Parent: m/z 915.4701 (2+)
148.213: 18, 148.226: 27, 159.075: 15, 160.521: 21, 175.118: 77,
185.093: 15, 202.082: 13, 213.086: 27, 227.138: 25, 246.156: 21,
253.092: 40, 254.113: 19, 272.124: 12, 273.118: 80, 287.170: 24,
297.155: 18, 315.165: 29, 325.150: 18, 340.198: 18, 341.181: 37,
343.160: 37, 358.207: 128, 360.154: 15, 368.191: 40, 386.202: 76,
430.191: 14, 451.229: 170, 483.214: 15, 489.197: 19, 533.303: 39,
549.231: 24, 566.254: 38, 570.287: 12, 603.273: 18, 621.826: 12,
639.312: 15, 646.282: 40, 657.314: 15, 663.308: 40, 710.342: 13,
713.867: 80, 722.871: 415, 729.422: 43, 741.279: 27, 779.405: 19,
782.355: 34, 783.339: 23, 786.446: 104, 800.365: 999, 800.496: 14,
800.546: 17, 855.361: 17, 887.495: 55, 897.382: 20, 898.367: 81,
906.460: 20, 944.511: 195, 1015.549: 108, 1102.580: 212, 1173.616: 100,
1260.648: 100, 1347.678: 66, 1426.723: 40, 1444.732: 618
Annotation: 175.118 y_1 +R; 246.156 y_2 +A; 533.303 y_5 +SSL; 729.422 y_7 +PV; 786.446 y_8 +G; 887.495 y_9 +T; 944.511 y_10 +G; 1015.549 y_11 +A; 1102.580 y_12 +S; 1173.616 y_13 +A; 1260.648 y_14 +S; 1347.678 y_15 +S; 1444.732 y_16 +P; 722.871 y_16^2; 779.405 y_17^2 +L; 159.075 b_2 +AS; 273.118 b_4 +GG; 386.202 b_5 +L; 570.287 b_7 +PS; 657.314 b_8 +S; 621.826 y_14-18^2; 1426.723 y_16-18; 713.867 y_16-18^2; 368.191 b_5-18; 639.312 b_8-18; 710.342 b_9-18; 358.207 a_5; 906.460 precursor-18^2; 185.093 internal PS; 202.082 internal SGG; 254.113 internal PSS-18; 272.124 internal PSS; 315.165 internal SGGL; 341.181 internal GPVS; 343.160 internal PSSA; 430.191 internal PSSAS
Candidate sequences:
* ASGGLPSSASAGTGPVSSLAR (very high, 99%)
Explained intensity: 61%
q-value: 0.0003
Protein match: Vacuolar protein 14 C-terminal Fig4p binding-domain containing protein (AAT19DRAFT_13903, A0A2T0AA41)
Position in protein: 923-943
Order not shown by the fragments: A1-S2, P15-V16, S17-L19

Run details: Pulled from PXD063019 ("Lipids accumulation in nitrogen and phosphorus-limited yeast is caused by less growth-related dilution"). The study covers Yarrowia lipolytica and Rhodotorula toruloides. Sample conditions: strain: IFO0880; material: cells; method: label-free data-dependent acquisition, Orbitrap Fusion Lumos. Protein digestion was performed with trypsin. The fragmentation method was HCD.